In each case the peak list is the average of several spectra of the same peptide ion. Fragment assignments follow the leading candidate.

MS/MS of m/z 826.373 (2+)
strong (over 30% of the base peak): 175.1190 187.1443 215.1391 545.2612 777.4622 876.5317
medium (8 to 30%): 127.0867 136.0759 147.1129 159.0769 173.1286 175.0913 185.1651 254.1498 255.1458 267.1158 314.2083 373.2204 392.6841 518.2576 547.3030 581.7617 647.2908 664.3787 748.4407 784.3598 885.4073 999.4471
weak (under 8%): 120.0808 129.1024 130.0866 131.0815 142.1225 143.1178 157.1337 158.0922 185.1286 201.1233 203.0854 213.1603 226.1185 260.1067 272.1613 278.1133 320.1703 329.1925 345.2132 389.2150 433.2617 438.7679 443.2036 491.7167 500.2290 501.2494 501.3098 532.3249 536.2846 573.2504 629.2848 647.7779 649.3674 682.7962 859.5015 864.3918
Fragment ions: 175.1190 -> y1 +R | 389.2150 -> y3 +VD | 518.2576 -> y4 +E | 784.3598 -> y6 +HE | 885.4073 -> y7 +T | 443.2036 -> y7 2+ | 999.4471 -> y8 +N | 500.2290 -> y8 2+ | 581.7617 -> y9 2+ +Y | 159.0769 -> b2 +AS | 272.1613 -> b3 +L | 158.0922 -> y1-NH3 | 629.2848 -> y5-H2O | 491.7167 -> y8-NH3 2+ | 573.2504 -> y9-NH3 2+ | 254.1498 -> b3-H2O | 131.0815 -> a2 | 136.0759 -> imm Y
Possible sequences:
#1 ASLAM[+15.9949]YNTHEEVDR	99%
Modified residues: oxidation on M5; Intensity explained: 23%; Protein match: Cysteine desulfurase (sufS, P77444); Residues: 380-393; Organism: Escherichia coli

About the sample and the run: The material is from Escherichia coli. MS/MS fragmentation: HCD.